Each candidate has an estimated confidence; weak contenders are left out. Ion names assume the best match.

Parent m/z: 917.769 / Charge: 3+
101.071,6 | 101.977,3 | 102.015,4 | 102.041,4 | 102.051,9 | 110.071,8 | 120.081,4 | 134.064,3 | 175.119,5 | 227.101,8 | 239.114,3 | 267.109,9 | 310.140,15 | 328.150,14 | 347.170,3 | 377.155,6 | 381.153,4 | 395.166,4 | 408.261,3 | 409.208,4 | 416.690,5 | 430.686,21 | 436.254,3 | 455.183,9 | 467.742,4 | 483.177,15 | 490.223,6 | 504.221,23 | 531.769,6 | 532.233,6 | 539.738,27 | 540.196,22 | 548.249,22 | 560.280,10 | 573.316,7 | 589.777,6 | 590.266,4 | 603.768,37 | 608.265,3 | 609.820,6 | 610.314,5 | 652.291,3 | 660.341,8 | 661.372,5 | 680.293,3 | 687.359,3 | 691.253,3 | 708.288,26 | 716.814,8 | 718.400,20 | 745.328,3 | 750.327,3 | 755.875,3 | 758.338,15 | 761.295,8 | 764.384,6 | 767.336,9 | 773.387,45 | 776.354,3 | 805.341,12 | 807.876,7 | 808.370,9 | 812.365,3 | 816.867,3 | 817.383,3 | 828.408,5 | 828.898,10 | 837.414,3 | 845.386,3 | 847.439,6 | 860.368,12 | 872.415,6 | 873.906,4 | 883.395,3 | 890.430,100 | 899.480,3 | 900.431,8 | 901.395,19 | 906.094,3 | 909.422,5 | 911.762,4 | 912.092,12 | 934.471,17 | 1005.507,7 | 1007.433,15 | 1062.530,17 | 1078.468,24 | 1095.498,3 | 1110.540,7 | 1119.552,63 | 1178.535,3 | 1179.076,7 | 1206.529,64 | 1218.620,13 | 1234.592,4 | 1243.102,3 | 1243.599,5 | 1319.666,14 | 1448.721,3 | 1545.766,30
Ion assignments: 1206.529 b11, 1119.552 y11, 773.387 y15^2, 603.768 b11^2, 1545.766 y15, 539.738 b10^2, 1078.468 b10, 504.221 b9^2, 430.686 b8^2, 718.400 y6, 1062.530 y10, 934.471 y8, 1007.433 b9, 758.338 b14-H2O^2, 310.140 internal-PET-H2O, 1319.666 y13, 328.150 internal-PET, 1218.620 y12, 860.368 b8, 912.092 p-NH3^3, 560.280 y11^2, 828.898 y16-NH3^2, 767.336 b14^2, 267.109 b2, 808.370 b15-NH3^2, 716.814 b13^2, 761.295 b7, 227.101 internal-PE, 660.341 y13^2, 110.071 immonium H, 1005.507 y9, 1110.540 y22^2, 1179.076 y23^2, 807.876 b15-H2O^2, 531.769 y10^2, 847.439 y7, 764.384 y15-H2O^2, 377.155 b3-H2O, 609.820 y12^2, 101.071 immonium Q, 532.233 b4, 661.372 y5, 175.119 y1, 1243.599 y24^2 M+1, 828.408 y16-H2O^2, 909.422 b18^2, 873.906 b17^2, 381.153 b7^2, 120.081 immonium F, 467.742 y8^2, 395.166 b3, 1234.592 y24-NH3^2, 911.762 p-H2O^3, 845.386 b16^2, 816.867 b15^2, 1448.721 y14, 239.114 a2, 652.291 b12^2, 1178.535 a11, 1243.102 y24^2, 347.170 internal-FAQ, 837.414 y16^2
Candidate: HEQHGGDVFAQPETVGGASEGPFNKR, very high
PTMs: none
Chemical formula: C118H175N37O40
Calculated monoisotopic mass: 2750.2797 Da
Share of listed intensity explained: 68%
Source protein: Uncharacterized protein (Amuc_1129, B2UR70)
Protein positions: 140-165
Taxon: Akkermansia muciniphila
Measured neutral mass: 2750.285 Da
Residues whose order the peaks leave open: H1-E2, G5-D7, P22-K25

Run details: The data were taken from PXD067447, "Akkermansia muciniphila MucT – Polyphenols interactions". Species: Akkermansia muciniphila ATCC BAA-835. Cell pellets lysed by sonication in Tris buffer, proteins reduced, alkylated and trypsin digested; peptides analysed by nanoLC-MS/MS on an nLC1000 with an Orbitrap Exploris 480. Sample details: strain: MucT (ATCC BAA-835); material: cells; medium: basal medium; treatment: vehicle control; time: 12 h. Peptides were generated by digestion with trypsin. How were the spectra acquired? On Orbitrap Exploris 480, using HCD.